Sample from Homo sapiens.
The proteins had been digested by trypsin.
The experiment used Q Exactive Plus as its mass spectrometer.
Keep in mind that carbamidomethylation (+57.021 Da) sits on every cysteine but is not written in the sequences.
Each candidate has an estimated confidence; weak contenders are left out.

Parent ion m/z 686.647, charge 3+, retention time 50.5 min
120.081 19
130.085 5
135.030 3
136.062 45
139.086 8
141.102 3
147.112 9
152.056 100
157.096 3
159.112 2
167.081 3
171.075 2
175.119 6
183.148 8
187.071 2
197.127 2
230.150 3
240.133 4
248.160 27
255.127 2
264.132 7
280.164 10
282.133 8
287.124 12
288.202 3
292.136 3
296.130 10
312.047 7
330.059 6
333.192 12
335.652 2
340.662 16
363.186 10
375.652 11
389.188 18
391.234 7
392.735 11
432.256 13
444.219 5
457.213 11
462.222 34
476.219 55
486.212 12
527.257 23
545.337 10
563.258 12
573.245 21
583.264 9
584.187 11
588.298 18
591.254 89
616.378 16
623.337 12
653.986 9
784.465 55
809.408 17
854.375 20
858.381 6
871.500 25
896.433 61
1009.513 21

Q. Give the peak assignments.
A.
* 147.112 = y1 +K
* 248.160 = y2 +T
* 363.186 = y3 +D
* 623.337 = y5 +FL
* 809.408 = y7 +GE
* 896.433 = y8 +S
* 1009.513 = y9 +L
* 591.254 = b5
* 296.130 = b5^2+
* 130.085 = y1-17
* 230.150 = y2-18
* 588.298 = y11-98^2+
* 486.212 = b4-18
* 527.257 = b5-64
* 573.245 = b5-18
* 287.124 = b5-18^2+
* 335.652 = b6-18^2+
* 854.375 = b8-98
* 476.219 = b9-98^2+
* 563.258 = a5
* 653.986 = parent-98^3+
* 187.071 = GE internal
* 120.081 = imm(F)

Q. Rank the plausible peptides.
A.
1) REM[+15.9949]ASPPS[+79.9663]PLSGEFLDTK (99%)

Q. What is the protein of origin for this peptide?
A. Leukocyte immunoglobulin-like receptor subfamily B member 1 (LILRB1, Q8NHL6), residues 572 to 589 (shared; other genes: 1).

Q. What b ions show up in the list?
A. b5.

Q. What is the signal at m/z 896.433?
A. m/z 896.433: y8, the last 8 residues (SGEFLDTK), charge 1+.

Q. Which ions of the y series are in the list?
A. y1, y2, y3, y5, y7, y8 and y9.